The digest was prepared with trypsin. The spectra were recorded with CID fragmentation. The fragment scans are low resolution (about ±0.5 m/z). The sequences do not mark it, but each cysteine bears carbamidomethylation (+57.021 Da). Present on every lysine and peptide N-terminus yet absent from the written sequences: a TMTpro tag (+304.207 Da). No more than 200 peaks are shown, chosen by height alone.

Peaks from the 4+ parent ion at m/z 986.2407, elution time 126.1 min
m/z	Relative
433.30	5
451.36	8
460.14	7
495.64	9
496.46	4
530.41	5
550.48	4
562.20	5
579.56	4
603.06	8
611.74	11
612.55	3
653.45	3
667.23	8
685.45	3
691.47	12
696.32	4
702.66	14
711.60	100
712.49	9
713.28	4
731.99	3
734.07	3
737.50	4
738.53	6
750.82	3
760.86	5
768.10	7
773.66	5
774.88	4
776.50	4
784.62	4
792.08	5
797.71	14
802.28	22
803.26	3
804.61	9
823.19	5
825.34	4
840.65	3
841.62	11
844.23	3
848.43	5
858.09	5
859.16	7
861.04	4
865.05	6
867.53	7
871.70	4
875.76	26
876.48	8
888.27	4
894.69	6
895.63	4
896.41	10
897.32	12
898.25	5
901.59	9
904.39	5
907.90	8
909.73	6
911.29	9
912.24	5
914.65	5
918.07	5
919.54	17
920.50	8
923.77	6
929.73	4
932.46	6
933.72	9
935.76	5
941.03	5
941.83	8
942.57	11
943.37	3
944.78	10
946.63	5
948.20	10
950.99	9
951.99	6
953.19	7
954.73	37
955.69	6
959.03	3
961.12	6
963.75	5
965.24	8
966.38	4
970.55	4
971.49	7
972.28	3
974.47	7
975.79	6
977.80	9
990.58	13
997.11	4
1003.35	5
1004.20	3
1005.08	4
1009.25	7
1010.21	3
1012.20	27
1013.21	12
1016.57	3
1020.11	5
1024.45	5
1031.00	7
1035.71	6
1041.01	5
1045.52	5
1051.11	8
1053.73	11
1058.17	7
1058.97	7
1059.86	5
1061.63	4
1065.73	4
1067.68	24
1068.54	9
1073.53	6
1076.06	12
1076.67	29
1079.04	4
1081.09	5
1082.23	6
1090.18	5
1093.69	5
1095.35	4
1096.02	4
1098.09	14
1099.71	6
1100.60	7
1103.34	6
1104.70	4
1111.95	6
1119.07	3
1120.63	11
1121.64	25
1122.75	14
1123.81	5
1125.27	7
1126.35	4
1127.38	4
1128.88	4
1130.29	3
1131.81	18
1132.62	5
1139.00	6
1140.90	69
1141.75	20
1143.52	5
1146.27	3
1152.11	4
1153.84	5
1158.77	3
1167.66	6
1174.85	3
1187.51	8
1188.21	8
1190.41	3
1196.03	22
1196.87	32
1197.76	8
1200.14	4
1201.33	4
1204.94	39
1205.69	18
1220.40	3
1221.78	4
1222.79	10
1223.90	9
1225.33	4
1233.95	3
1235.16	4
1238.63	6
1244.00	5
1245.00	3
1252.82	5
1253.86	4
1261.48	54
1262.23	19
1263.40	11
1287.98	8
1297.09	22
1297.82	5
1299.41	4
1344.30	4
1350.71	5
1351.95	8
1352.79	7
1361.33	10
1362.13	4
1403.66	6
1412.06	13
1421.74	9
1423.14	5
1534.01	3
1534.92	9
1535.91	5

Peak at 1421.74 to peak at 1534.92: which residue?
Between the peaks lies a gap of 113.18, matching leucine or isoleucine (L/I), for which the residue mass is 113.08.

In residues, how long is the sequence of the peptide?
Peptide length = 34 residues.

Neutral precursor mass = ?
3940.934 Da [(m/z − 1.00728) × 4].

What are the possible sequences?
QEELDAMTQALQEQDSAFGAVHAQMHAAVGQLGR (prob. 99%)

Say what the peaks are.
711.60 → b10++
1140.90 → y22++
1261.48 → y24++
1204.94 → y23++
954.73 → y19++
1012.20 → y20++
875.76 → y17++
1121.64 → b7+
1297.09 → y25++
919.54 → b5+
1122.75 → b7+ M+1
990.58 → b6+
691.47 → b3+
1076.06 → y21++
1222.79 → b8+
911.29 → y18++
1534.92 → b11+
1223.90 → b8+ M+1
1421.74 → b10+
804.61 → b4+
920.50 → b5+ M+1
1238.63 → y12+
1167.66 → y11+
1350.71 → b9+
433.30 → b1+
530.41 → y5+
1535.91 → b11+ M+1

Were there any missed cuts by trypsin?
Missed sites: 0.